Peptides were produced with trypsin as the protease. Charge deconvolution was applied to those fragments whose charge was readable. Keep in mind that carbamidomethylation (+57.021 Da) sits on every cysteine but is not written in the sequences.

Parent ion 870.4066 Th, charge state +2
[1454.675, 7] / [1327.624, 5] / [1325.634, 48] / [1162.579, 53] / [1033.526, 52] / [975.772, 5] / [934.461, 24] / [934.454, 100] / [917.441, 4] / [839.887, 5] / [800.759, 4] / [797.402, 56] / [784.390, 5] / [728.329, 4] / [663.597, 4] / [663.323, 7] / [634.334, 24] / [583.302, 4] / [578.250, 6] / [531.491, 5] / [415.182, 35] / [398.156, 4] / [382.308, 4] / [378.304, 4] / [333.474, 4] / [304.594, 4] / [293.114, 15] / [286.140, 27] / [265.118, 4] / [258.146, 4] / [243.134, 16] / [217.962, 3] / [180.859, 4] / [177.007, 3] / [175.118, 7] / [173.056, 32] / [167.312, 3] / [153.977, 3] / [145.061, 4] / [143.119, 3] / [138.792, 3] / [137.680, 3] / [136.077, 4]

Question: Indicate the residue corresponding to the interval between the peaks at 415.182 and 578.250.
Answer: That is a gap of 163.068, so it matches tyrosine (Y) (residue mass 163.063).

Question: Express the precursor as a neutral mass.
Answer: A neutral mass of 1738.799 Da follows from (m/z − 1.00728) × 2.

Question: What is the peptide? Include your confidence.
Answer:
#1 (+43.01)-ELEYEVHYTNMIR (confidence 90%)

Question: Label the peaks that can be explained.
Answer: 136.077: Y immonium | 145.061: a1 | 173.056: b1 | 175.118: y1 | 243.134: LE internal | 258.146: a2 | 265.118: YT internal | 286.140: b2 | 293.114: EY internal | 415.182: b3 | 578.250: b4 | 634.334: y5 | 663.323: y10^2 | 784.390: y12^2 | 797.402: y6 | 917.441: y7-NH3 | 934.454: y7 | 1033.526: y8 | 1162.579: y9 | 1325.634: y10 | 1454.675: y11

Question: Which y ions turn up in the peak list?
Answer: y1, y5, y6, y7, y8, y9, y10, y11 and y12.

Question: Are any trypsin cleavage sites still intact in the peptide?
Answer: Missed cleavages: none.